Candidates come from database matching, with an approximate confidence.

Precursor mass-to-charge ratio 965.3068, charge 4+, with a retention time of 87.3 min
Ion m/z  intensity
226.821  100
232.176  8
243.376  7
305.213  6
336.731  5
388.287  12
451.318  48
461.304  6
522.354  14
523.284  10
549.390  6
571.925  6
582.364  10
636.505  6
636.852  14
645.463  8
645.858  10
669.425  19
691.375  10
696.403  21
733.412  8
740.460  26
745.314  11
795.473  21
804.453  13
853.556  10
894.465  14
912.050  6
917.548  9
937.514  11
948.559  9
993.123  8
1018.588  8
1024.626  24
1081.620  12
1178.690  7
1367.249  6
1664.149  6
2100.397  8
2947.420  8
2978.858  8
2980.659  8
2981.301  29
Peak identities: 305.213 = cleaved tag | 451.318 = y1 | 522.354 = y2 | 523.284 = b2 | 645.463 = internal VIK[TMTpro] | 669.425 = y3 | 691.375 = b4 | 740.460 = y4 | 804.453 = b5 | 853.556 = y5 | 917.548 = b6 | 1018.588 = b7 | 1024.626 = b14^2+ | 1178.690 = y16^2+
Proposed sequence: [TMTpro]-M[Oxidation]APALLTGNTIVIK[TMTpro]PSEFTPNNAIAFAK[TMTpro]
Confidence: 0.90
Modified residues: a TMTpro tag on the N-terminus, oxidation on M1, a TMTpro tag on K14 and a TMTpro tag on K28
Formula: C158[13C]21H292N36[15N]6O48S
Mass error: +0.9 ppm
Matched intensity: 36%
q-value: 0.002
Precursor neutral mass: 3857.198 Da

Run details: Protease: trypsin. MS instrument: Orbitrap Fusion Lumos.